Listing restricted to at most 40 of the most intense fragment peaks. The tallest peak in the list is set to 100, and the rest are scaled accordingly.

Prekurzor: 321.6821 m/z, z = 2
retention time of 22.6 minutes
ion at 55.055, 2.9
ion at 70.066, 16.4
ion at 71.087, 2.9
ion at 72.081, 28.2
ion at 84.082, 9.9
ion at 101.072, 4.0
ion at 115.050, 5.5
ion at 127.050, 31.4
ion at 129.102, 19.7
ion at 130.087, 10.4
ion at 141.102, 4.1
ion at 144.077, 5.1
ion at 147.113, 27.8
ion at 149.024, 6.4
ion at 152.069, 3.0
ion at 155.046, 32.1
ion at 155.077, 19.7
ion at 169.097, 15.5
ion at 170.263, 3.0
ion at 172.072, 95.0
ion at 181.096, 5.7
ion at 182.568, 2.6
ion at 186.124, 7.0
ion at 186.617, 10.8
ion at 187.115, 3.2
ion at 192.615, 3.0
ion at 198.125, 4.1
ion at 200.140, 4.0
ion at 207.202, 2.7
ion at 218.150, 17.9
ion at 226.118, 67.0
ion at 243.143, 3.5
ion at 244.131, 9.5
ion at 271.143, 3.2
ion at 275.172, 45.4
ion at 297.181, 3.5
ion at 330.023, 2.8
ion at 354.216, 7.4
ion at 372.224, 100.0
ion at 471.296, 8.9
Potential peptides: {"GNVPGAK": "99%"}
PTMs: none | Molecular formula: C27H47N9O9 | Calculated mass: 641.3497 Da | Precursor mass error: -0.0 ppm | Source protein: Large ribosomal subunit protein uL3 (rplC, Q04MN6) | Protein positions: 188-194 | Organism: Streptococcus pneumoniae | Order taken from the database: G1-N2
Labelled peaks: immonium P (70.07), immonium V (72.08), immonium K-NH3 (84.08), y1-H2O+ (129.10), y1-NH3+ (130.09), a2+ (144.08), y1+ (147.11), b2-NH3+ (155.05), b2+ (172.07), y4++ (186.62), y2-H2O+ (200.14), y2+ (218.15), internal PGA (226.12), a3+ (243.14), b3+ (271.14), y3+ (275.17), y4-H2O+ (354.22), y4+ (372.22), y5+ (471.30)

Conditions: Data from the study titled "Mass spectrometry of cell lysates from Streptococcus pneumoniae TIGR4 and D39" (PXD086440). The study covers Streptococcus pneumoniae TIGR4 and Streptococcus pneumoniae D39. The protease here was trypsin. For these measurements the instrument was Q Exactive HF and fragmentation was done by HCD.